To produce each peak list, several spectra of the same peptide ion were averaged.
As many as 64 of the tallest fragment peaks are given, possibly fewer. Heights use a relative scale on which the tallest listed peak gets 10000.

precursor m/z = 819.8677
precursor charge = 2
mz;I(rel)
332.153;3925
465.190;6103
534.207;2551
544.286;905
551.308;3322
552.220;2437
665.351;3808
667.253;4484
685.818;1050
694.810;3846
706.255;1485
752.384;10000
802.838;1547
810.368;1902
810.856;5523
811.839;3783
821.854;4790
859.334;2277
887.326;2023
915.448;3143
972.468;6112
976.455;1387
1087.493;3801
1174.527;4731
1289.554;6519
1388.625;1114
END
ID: YSVDSDGYSNSGFLK
Confidence: very strong
Share of listed intensity explained: 85%
Bonds covered: 9 of 14
Order taken from the database: Y1-S2, S11-K15
Fragment annotation:
- b3-18, 332.15
- b4, 465.19
- b5-18, 534.21
- y5, 551.31
- b5, 552.22
- y6, 665.35
- b6, 667.25
- y13-18^2+, 685.82
- y13^2+, 694.81
- b7-18, 706.26
- y7, 752.38
- prec-18^2+, 810.86
- a8, 859.33
- b8, 887.33
- y8, 915.45
- y9, 972.47
- y10, 1087.49
- y11, 1174.53
- y12, 1289.55
- y13, 1388.63

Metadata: Source organism: Zea mays. MS/MS fragmentation: CID.